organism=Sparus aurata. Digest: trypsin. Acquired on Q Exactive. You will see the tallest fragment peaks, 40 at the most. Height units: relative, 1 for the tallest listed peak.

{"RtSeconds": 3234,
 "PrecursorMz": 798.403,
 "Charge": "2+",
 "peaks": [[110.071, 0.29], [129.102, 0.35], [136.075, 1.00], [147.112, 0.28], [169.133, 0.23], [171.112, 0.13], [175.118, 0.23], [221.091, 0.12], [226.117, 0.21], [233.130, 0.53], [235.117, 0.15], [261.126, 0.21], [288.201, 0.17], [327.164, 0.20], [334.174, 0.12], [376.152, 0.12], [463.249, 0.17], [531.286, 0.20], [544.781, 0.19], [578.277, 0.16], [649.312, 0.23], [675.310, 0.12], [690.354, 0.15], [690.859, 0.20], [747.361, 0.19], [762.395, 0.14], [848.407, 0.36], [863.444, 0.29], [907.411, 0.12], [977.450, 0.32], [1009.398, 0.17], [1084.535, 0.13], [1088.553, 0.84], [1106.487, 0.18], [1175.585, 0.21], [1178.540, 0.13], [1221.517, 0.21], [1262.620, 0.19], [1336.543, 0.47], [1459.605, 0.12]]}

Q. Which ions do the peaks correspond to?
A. 129.102 (y1-H2O) | 136.075 (imm. Y) | 147.112 (y1) | 171.112 (b2) | 221.091 (int GY) | 226.117 (int PQ) | 327.164 (int PQT) | 334.174 (b3) | 463.249 (y4) | 544.781 (y10++) | 578.277 (y5) | 649.312 (y6) | 762.395 (y7) | 863.444 (y8) | 1088.553 (y10) | 1175.585 (y11) | 1262.620 (y12)

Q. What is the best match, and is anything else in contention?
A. IGYSSPQTLADQSTK 90%
Apparently also in the isolation window: M(ox)LDDEETTDNELR/2 at m/z 798.84, with 175.118 (y1) | 261.126 (b2) | 288.201 (y2) | 376.152 (b3) | 531.286 (y4) | 747.361 (y6) | 848.407 (y7) | 977.450 (y8) | 1106.487 (y9) | 1221.517 (y10) | 1336.543 (y11)